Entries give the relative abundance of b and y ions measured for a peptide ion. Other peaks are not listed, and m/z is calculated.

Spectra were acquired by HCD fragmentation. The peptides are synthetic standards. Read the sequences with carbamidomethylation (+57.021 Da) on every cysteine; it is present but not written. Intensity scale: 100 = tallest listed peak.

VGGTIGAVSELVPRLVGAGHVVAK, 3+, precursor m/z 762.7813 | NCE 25
[147.113:1] y1
[157.097:4] b2
[214.119:3] b3
[218.150:1] y2
[315.166:15] b4
[317.218:1] y3
[428.250:18] b5
[485.272:3] b6
[556.309:7] b7
[602.370:20] y12^2
[610.367:2] y6
[651.904:9] y13^2
[655.377:5] b8
[708.446:5] y14^2
[725.425:1] b15^2
[742.409:3] b9
[772.967:8] y15^2
[774.959:1] b16^2
[816.483:40] y16^2
[866.017:27] y17^2
[871.452:1] b10
[901.536:17] y18^2
[930.047:100] y19^2
[984.536:3] b11
[986.589:24] y20^2
[1037.113:2] y21^2
[1065.623:5] y22^2
[1083.604:2] b12
[1094.134:5] y23^2

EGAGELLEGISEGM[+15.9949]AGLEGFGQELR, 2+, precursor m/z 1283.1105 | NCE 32
[175.119:28] y1
[187.071:40] b2
[258.108:25] b3
[288.203:34] y2
[315.130:20] b4
[417.246:17] y3
[444.173:32] b5
[545.304:12] y4
[557.257:41] b6
[602.326:65] y5
[670.341:33] b7
[749.394:20] y6
[799.383:18] b8
[806.416:100] y7
[856.405:30] b9
[935.458:50] y8
[948.444:3] y18^2
[969.489:12] b10
[1048.542:19] y9
[1056.521:4] b11
[1105.564:55] y10
[1176.601:45] y11
[1242.585:5] b13
[1323.636:7] y12
[1380.658:43] y13
[1509.700:19] y14
[1596.732:71] y15
[1709.816:7] y16
[1766.838:37] y17
[1895.880:17] y18

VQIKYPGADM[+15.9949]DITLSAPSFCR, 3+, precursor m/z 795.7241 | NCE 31
[175.119:5] y1
[228.134:58] b2
[333.655:10] y5^2
[335.150:2] y2
[341.218:14] b3
[469.313:5] b4
[482.218:2] y3
[486.761:2] b9^2
[560.279:1] b10^2
[569.250:6] y4
[617.792:14] b11^2
[632.377:24] b5
[666.303:100] y5
[674.334:5] b12^2
[724.858:9] b13^2
[737.340:40] y6
[824.372:91] y7
[857.488:4] b8
[877.398:5] y16^2
[937.456:39] y8
[972.515:3] b9
[1038.504:67] y9
[1151.588:2] y10
[1234.577:8] b11

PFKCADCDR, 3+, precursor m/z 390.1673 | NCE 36
[175.119:100] y1
[245.128:3] b2
[290.146:7] y2
[450.177:64] y3
[565.203:23] y4
[636.241:27] y5
[796.271:70] y6

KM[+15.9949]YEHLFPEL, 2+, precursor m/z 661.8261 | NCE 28
[132.102:4] y1
[261.145:6] y2
[353.155:5] b5^2
[358.197:100] y3
[409.697:9] b6^2
[483.231:15] b7^2
[505.266:17] y4
[531.758:5] b8^2
[568.244:2] b4
[596.279:20] b9^2
[705.302:12] b5
[755.409:3] y6
[818.387:24] b6
[884.451:4] y7
[965.455:80] b7
[1047.515:2] y8
[1062.508:2] b8
[1191.550:4] b9
[1194.550:4] y9